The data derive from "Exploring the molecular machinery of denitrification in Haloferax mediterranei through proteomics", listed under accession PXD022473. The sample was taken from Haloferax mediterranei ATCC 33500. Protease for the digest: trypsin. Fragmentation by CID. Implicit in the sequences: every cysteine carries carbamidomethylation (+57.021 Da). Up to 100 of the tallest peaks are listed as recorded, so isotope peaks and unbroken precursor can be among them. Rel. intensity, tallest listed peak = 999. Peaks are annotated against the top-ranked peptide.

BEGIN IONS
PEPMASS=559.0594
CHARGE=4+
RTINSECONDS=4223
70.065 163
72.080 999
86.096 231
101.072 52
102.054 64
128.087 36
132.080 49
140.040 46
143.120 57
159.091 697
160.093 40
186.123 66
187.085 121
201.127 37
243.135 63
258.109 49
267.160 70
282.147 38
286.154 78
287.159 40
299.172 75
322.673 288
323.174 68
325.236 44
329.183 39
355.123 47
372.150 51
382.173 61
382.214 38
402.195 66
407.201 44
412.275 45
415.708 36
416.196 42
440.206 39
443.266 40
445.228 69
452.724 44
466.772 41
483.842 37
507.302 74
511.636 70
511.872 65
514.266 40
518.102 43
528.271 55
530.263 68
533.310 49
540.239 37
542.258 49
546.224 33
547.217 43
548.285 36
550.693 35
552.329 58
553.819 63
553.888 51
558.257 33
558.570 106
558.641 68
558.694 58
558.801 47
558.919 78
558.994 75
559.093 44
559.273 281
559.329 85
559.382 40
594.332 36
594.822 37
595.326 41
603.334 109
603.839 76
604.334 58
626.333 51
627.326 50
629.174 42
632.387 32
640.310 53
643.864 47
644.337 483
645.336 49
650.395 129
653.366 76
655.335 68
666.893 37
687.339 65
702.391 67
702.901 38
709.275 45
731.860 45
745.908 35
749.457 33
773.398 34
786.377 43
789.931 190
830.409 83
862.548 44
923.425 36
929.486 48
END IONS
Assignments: 644.34 y6, 322.67 y6 2+, 830.41 y7, 415.71 y7 2+, 929.49 y8, 789.93 y14 2+, 542.26 b6, 655.34 b7, 603.33 b12 2+, 702.39 b14 2+, 186.12 y2-H2O, 402.20 y4-NH3, 530.26 y5-NH3, 626.33 y6-H2O, 407.20 y7-NH3 2+, 594.33 b12-H2O 2+, 594.82 b12-NH3 2+, 643.86 b13-H2O 2+, 143.12 a2, 258.11 internal AGE, 286.15 internal VW, 299.17 internal NAI, 372.15 internal AGEN, 650.40 internal PRPVTV, 70.07 Imm-P, 72.08 Imm-V, 86.10 Imm-L/I, 101.07 Imm-Q, 102.05 Imm-E, 159.09 Imm-W, 160.09 Imm-W iso1, 323.17 y6 2+ iso1, 595.33 b12-NH3 2+ iso1, 603.84 b12 2+ iso1, 645.34 y6 iso1
Putative peptide: VAGENAIPRPVTVVWPQQSGK - very likely, 90%
PTMs: none | Calculated mass: 2232.2015 Da | Precursor mass error: +3.1 ppm | Explained intensity: 57% | Protein: Extracellular solute-binding protein (rbsB-2, I3R826) | Protein's organism: Haloferax mediterranei | Neutral mass: 2232.208 Da | Order not shown by the fragments: V1-A6, P8-T12, P16-K21